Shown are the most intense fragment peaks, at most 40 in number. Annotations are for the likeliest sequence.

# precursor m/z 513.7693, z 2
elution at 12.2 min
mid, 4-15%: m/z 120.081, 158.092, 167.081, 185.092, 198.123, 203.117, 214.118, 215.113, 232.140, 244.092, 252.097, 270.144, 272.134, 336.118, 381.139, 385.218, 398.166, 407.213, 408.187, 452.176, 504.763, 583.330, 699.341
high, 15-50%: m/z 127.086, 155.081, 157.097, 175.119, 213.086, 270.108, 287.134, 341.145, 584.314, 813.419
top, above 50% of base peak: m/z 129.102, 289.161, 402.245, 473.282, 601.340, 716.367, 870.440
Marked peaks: 127.086: int(GP-CO) | 129.102: a2 | 155.081: int(GP) | 157.097: b2 | 158.092: y1-NH3 | 175.119: y1 | 185.092: int(PD-CO) | 213.086: int(PD) | 214.118: b3 | 215.113: y2-NH3 | 232.140: y2 | 244.092: int(DQ) | 270.108: int(GPD) | 272.134: y3-NH3 | 289.161: y3 | 341.145: int(PDQ) | 385.218: y4-NH3 | 398.166: int(GPDQ) | 402.245: y4 | 407.213: y8++ | 408.187: b5-H2O | 473.282: y5 | 504.763: prec-H2O++ | 584.314: y6-NH3 | 601.340: y6 | 699.341: y7-NH3 | 716.367: y7 | 813.419: y8 | 870.440: y9
Matches:
1. GVGPDQALGGR [secure]
Monoisotopic mass: 1025.5254 Da
Intensity explained: 91%
Cleavages seen: 9 of 10
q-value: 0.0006
Protein: Nitrite oxidoreductase subunit A (narG, Q1PZD8)
Observed mass: 1025.524 Da

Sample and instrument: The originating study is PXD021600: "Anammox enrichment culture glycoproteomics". Species in the dataset: Candidatus Kuenenia stuttgartensis and Candidatus Brocadia sapporoensis. The protein sample was treated with trypsin for digestion. Fragment spectra were generated by HCD and measured on Q Exactive.